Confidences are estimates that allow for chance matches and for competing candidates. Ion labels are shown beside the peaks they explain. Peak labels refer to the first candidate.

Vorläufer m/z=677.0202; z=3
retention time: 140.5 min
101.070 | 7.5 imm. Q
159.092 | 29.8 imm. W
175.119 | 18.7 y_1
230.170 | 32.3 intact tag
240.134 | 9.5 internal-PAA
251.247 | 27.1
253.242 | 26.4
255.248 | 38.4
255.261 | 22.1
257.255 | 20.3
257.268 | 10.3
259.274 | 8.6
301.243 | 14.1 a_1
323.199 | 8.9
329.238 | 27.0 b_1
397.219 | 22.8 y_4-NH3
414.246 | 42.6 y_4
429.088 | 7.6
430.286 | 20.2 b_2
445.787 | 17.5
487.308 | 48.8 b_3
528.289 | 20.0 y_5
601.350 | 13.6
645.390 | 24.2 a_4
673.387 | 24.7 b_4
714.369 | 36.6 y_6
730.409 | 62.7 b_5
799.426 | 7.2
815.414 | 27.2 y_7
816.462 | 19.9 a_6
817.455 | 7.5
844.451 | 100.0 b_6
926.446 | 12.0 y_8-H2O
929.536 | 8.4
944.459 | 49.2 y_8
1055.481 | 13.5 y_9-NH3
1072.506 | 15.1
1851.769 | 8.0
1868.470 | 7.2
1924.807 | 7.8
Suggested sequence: [TMT6plex]-VTGWGNLQETWNPAAR (very strong)
Modifications: a TMT 6/10/11-plex tag on the N-terminus; Calculated mass: 2028.0380 Da; Mass error: +0.4 ppm; Explained intensity: 72%; Bonds covered: 12 of 15; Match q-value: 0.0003; Measured neutral mass: 2028.039 Da

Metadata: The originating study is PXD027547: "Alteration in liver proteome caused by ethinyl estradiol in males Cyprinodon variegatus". Sample species: Cyprinodon variegatus. Sample details: run type: fraction series; material: liver; sex: male; TMT mix: 5 ethinyl estradiol 100 ng/L pools and 5 solvent control (DMSO) pools; time: 7 days exposure. For digestion, trypsin was used. What were the spectra measured on? LTQ Orbitrap Elite.